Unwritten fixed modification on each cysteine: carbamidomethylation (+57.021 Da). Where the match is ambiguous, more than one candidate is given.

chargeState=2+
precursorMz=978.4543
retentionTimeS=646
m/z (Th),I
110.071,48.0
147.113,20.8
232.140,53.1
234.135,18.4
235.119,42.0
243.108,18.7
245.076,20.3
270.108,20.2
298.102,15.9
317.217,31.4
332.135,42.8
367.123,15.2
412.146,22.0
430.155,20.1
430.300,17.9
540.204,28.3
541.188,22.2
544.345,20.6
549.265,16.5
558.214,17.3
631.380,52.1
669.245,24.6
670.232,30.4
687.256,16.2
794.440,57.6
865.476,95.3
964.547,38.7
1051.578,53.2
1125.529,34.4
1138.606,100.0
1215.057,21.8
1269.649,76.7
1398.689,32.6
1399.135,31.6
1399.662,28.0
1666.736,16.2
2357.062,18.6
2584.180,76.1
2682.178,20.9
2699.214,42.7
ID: EDANQEMSSVAYSNLAVK
Reliability: near certain
Modifications: none
Elemental formula: C81H130N22O32S
Calculated monoisotopic mass: 1954.8942 Da
Share of listed intensity explained: 60%
Precursor neutral mass: 1954.894 Da
Ion assignments: y1 147.113; int(NQ) 243.108; b2 245.076; b3-18 298.102; y3 317.217; b4-18 412.146; b4 430.155; y4 430.300; b5-18 540.204; b5-17 541.188; y5 544.345; b5 558.214; y6 631.380; b6-18 669.245; b6-17 670.232; b6 687.256; y7 794.440; y8 865.476; y9 964.547; y10 1051.578; y11 1138.606; y12 1269.649; y13 1398.689

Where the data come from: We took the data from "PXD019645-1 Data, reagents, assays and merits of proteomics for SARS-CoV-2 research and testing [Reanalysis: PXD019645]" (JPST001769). Protease: trypsin. The spectra were recorded on Orbitrap Fusion Lumos.